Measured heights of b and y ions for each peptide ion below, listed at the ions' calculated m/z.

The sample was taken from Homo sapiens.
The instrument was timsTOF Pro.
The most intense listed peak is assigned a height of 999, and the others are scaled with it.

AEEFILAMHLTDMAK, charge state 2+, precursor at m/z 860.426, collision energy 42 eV
477.198 [928] "b4"
565.265 [259] "y5"
590.282 [670] "b5"
703.366 [588] "b6"
774.403 [999] "b7"
946.448 [893] "y8"
1017.486 [376] "y9"
1243.654 [694] "y11"

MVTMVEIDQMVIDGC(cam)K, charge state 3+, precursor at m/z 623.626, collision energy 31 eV
332.164 [999] "b3"
364.165 [98] "y3"
479.192 [182] "y4"
589.781 [748] "y10(2+)"
592.276 [256] "y5"
691.315 [300] "b6"
691.344 [448] "y6"
703.836 [630] "y12(2+)"
804.399 [44] "b7"
822.385 [778] "y7"
950.443 [226] "y8"
1047.485 [217] "b9"
1065.470 [256] "y9"
1178.554 [241] "y10"

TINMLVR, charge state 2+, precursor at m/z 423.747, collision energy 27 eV
274.187 [899] "y2"
387.271 [815] "y3"
518.312 [999] "y4"
632.355 [999] "y5"
745.439 [569] "y6"

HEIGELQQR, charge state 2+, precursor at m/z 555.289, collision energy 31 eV
267.109 [426] "b2"
544.320 [475] "y4"
673.363 [792] "y5"
679.341 [865] "b6"
730.384 [573] "y6"
843.468 [975] "y7"
972.511 [999] "y8"

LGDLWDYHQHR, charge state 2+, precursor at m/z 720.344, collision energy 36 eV
286.140 [618] "b3"
440.236 [483] "y3"
577.295 [387] "y4"
740.359 [999] "y5"
855.386 [281] "y6"
1041.465 [460] "y7"

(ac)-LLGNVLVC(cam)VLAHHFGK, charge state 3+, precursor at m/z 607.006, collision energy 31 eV
440.250 [165] "b4"
488.262 [588] "y4"
539.319 [349] "b5"
625.320 [405] "y5"
640.850 [380] "y11(2+)"
696.358 [656] "y6"
751.471 [208] "b7"
775.917 [999] "y14(2+)"
809.442 [270] "y7"
832.459 [839] "y15(2+)"
908.510 [564] "y8"
1167.609 [245] "y10"

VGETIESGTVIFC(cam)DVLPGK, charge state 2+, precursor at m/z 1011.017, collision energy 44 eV
204.134 [571] "y2"
301.187 [576] "y3"
387.187 [999] "b4"
414.271 [487] "y4"
500.271 [433] "b5"
628.366 [477] "y6"
629.314 [123] "b6"
716.346 [315] "b7"
773.368 [320] "b8"
788.397 [379] "y7"
935.466 [266] "y8"
973.484 [261] "b10"
1048.550 [276] "y9"
1086.568 [315] "b11"
1147.618 [167] "y10"
1248.666 [350] "y11"
1305.687 [251] "y12"
1392.719 [389] "y13"
1634.846 [44] "y15"

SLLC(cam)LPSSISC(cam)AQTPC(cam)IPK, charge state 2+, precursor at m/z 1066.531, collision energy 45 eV
314.207 [613] "b3"
474.238 [659] "b4"
587.322 [999] "b5"
614.333 [553] "y5"
715.381 [235] "y6"
771.407 [795] "b7"
971.523 [870] "b9"
1161.539 [439] "y10"
1218.586 [454] "b11"
1361.655 [386] "y12"
1448.687 [976] "y13"
1545.740 [515] "y14"

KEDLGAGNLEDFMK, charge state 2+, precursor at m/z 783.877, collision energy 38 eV
373.172 [417] "b3"
425.222 [963] "y3"
486.256 [323] "b4"
540.249 [633] "y4"
614.314 [568] "b6"
669.291 [704] "y5"
671.336 [510] "b7"
782.375 [302] "y6"
785.379 [999] "b8"
898.463 [575] "b9"
953.440 [187] "y8"
1024.477 [539] "y9"
1027.505 [295] "b10"
1081.498 [417] "y10"
1142.532 [697] "b11"
1194.582 [834] "y11"
1289.601 [410] "b12"

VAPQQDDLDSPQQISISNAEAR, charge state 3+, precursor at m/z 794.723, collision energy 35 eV
647.311 [562] "y6"
657.344 [577] "y12(2+)"
700.860 [784] "y13(2+)"
754.337 [503] "b7"
760.395 [348] "y7"
847.427 [999] "y8"
960.511 [518] "y9"
1069.480 [533] "b10"
1088.569 [644] "y10"
1313.681 [666] "y12"

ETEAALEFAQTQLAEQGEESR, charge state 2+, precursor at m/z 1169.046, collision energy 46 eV
502.214 [806] "b5"
577.258 [772] "y5"
615.298 [999] "b6"
705.316 [630] "y6"
744.341 [386] "b7"
834.359 [747] "y7"
891.409 [386] "b8"
905.396 [285] "y8"
962.447 [613] "b9"
1018.480 [697] "y9"
1090.505 [336] "b10"
1146.539 [344] "y10"
1247.586 [596] "y11"
1503.733 [395] "b14"

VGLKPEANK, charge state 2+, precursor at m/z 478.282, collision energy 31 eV
461.235 [284] "y4"
558.288 [457] "y5"
624.372 [258] "b6"
686.383 [525] "y6"
695.409 [999] "b7"
856.489 [165] "y8"

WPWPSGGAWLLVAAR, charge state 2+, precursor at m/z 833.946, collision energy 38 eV
416.262 [763] "y4"
470.219 [999] "b3"
529.346 [592] "y5"
567.271 [706] "b4"
642.430 [621] "y6"
711.325 [464] "b6"
828.509 [535] "y7"
899.546 [649] "y8"
1013.589 [392] "y10"
1100.621 [692] "y11"
1197.674 [528] "y12"
1492.774 [178] "b14"

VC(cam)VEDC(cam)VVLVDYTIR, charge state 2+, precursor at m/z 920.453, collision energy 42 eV
260.106 [581] "b2"
359.175 [630] "b3"
389.251 [539] "y3"
488.217 [527] "b4"
552.314 [999] "y4"
603.244 [733] "b5"
667.341 [551] "y5"
763.275 [484] "b6"
766.409 [339] "y6"
862.343 [388] "b7"
879.493 [799] "y7"
978.562 [527] "y8"
1074.496 [61] "b9"
1077.630 [224] "y9"
1237.661 [726] "y10"
1352.688 [266] "y11"
1481.730 [321] "y12"
1580.799 [266] "y13"